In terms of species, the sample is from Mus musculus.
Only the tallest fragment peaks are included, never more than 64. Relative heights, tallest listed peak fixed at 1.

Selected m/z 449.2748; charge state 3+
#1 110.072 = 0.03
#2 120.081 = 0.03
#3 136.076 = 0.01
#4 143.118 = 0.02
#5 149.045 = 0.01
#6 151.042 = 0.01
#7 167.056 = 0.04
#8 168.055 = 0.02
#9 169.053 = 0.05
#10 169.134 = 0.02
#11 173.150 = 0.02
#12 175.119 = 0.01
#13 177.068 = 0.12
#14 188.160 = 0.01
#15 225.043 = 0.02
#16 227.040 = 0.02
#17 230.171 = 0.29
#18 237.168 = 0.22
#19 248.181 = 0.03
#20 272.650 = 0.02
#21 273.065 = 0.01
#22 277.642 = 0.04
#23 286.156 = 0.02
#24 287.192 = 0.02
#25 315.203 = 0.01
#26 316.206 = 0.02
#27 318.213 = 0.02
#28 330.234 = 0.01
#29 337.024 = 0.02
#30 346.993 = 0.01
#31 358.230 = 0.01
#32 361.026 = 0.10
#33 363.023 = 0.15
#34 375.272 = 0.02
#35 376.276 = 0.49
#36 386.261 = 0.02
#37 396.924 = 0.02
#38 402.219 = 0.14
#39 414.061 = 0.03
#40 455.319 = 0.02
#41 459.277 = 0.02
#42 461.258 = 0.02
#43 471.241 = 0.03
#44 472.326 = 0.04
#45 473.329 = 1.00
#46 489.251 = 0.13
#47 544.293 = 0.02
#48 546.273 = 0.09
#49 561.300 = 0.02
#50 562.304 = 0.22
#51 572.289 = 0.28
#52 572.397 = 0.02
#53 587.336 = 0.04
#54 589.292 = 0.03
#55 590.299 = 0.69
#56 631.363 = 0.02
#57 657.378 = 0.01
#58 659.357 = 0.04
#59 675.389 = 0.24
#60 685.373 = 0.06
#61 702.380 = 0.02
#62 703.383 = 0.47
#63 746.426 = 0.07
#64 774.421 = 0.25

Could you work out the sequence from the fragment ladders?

The neutral mass of the precursor (m/z 449.2748, 3+) is 1344.803 Da.

We read the y series from the C-terminus, starting from water plus a proton (19.018):
y1 376.276: +357.258 = K(+229.16)
y2 473.329: +97.053 = P
y3 572.397: +99.068 = V
Spacing between the final y ion and MH+: 773.41 = an open gap

b series from the N-terminal end, starting value H+ (1.007):
b1 287.192: +286.185 = G with the terminal +229.16
b2 402.219: +115.027 = perhaps D
b3 489.251: +87.032 = S
b4 590.299: +101.048 = T
b5 703.383: +113.084 = L/I
b6 774.421: +71.038 = A
The last b ion falls 553.38 short of MH+ minus water, which corresponds to an open gap

The steps fix [TMT6plex]-G[gap 115.027]STLAVPK[TMT6plex], where a mass stands for residues that they leave open. Read L as L or I.

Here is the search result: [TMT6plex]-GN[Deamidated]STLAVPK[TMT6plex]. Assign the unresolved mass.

N[Deamidated] accounts for the 115.027 gap (calc. 115.027).
The whole peptide comes to 1344.802 Da, against 1344.803 measured.

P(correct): 0.99
Ions assigned: 473.33 is y2, 590.30 is b4, 376.28 is y1, 703.38 is b5, 230.17 is tag ion, 572.29 is b4-H2O, 774.42 is b6, 675.39 is a5, 237.17 is y2^2+, 562.30 is a4, 402.22 is b2, 489.25 is b3, 746.43 is a6, 685.37 is b5-H2O, 471.24 is b3-H2O, 572.40 is y3, 461.26 is a3, 287.19 is b1, 455.32 is y2-H2O